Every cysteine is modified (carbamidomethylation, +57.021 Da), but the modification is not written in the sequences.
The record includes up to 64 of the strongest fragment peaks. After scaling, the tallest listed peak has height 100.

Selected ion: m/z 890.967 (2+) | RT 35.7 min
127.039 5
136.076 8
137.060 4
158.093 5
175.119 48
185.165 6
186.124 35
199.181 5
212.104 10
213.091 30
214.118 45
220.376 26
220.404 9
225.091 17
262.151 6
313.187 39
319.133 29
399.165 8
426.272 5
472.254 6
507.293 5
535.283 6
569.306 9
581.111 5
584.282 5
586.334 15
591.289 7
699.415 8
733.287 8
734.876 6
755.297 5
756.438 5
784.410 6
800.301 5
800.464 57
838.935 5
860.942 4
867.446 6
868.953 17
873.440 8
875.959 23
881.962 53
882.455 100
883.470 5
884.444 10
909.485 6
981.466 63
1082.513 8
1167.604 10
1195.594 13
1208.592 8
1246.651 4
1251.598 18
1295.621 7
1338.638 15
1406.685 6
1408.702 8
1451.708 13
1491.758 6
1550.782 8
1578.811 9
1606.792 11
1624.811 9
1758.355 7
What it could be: no peptide assigned
Measured neutral mass: 1779.919 Da

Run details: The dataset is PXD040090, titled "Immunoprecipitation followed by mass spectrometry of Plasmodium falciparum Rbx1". The specimen is from Plasmodium falciparum 3D7. Sample conditions: genotype: episomal PfRbx1-myc expression; treatment: Myc-Trap immunoprecipitation; extract: anti-Myc immunoprecipitate eluate. Proteolysis was carried out with trypsin. Fragmentation was carried out by HCD, with Q Exactive HF as the instrument.